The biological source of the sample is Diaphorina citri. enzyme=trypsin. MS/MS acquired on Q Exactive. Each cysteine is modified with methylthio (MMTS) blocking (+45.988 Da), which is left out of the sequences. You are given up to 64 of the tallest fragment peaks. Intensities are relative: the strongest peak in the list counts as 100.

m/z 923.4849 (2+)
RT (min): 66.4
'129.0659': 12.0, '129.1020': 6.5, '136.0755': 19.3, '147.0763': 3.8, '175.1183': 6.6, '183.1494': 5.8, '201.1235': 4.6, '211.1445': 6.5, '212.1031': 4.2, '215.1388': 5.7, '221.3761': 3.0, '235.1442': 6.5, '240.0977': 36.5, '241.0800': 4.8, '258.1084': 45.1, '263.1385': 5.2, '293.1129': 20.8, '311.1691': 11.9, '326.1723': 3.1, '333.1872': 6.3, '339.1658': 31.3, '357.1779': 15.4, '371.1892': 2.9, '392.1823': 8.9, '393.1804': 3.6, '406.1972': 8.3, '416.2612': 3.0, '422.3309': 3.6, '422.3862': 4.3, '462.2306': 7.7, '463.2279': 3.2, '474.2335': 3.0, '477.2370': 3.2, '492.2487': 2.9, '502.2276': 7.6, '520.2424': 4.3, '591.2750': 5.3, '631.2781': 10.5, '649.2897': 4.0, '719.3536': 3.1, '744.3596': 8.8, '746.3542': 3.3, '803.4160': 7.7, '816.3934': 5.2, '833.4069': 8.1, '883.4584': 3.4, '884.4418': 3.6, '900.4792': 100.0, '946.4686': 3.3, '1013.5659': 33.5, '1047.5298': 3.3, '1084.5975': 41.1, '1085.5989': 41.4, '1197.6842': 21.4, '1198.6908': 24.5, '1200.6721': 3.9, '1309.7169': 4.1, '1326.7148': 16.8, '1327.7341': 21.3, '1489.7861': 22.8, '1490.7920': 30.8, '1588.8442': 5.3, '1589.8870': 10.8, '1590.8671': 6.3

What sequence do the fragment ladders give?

The neutral mass is 1844.955 Da for the 2+ precursor at m/z 923.4849.

With water plus a proton (19.018) as the starting point, the y ladder from the C-terminus reads:
y1 175.1183: +156.1005 = R
y3 333.1872: +158.0689 = a gap that fits A + S, or G + T (order open)
y4 462.2306: +129.0434 = E
y5 591.2750: +129.0444 = E
y7 803.4160: +212.1410 = a gap that fits L/I + V (order open)
y8 900.4792: +97.0632 = P
y9 1013.5659: +113.0867 = L/I
y10 1084.5975: +71.0316 = A
y11 1197.6842: +113.0867 = L/I
y12 1326.7148: +129.0306 = E
y13 1489.7861: +163.0713 = Y
y14 1588.8442: +99.0581 = V
What remains between the final y ion and the whole peptide (MH+)? 257.12 = a gap that fits A + W, or E + K, or E + Q (order open)

Beginning at a proton (1.007), read the b ions from the N-terminus:
b2 258.1084: +257.1011 = a gap that fits A + W, or E + Q (order open)
b3 357.1779: +99.0695 = V
b4 520.2424: +163.0645 = Y
b5 649.2897: +129.0473 = E
b7 833.4069: +184.1172 = a gap that fits A + L/I (order open)

Partial sequence: <gap 257.1011>VYELALP<gap 212.1410>EE<gap 158.0689>R. Mass does not tell L from I, so L stands for either.

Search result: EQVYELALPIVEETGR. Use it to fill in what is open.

The gap of 257.1011 is EQ, calculated 257.101.
The gap of 212.1410 is IV, calculated 212.152.
The gap of 158.0689 is TG, calculated 158.069.
Calculated mass 1844.952 Da; observed 1844.955 Da.

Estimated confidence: confident
Fragment assignments: Imm-Y 136.0755, y1 175.1183, int LP-CO 183.1494, int LP 211.1445, int VY-CO 235.1442, b2-H2O 240.0977, b2-NH3 241.0800, b2 258.1084, int VY 263.1385, int YE 293.1129, y3 333.1872, b3-H2O 339.1658, b3 357.1779, int VYE 392.1823, int YEL 406.1972, y4 462.2306, int YELA 477.2370, a4 492.2487, b4-H2O 502.2276, b4 520.2424, y5 591.2750, b5-H2O 631.2781, b5 649.2897, b6-H2O 744.3596, y7 803.4160, b7-NH3 816.3934, b7 833.4069, y8-NH3 883.4584, y8 900.4792, y9 1013.5659, y10 1084.5975, y10 iso1 1085.5989, y11 1197.6842, y11 iso1 1198.6908, y12-NH3 1309.7169, y12 1326.7148, y13 1489.7861, y13 iso1 1490.7920, y14 1588.8442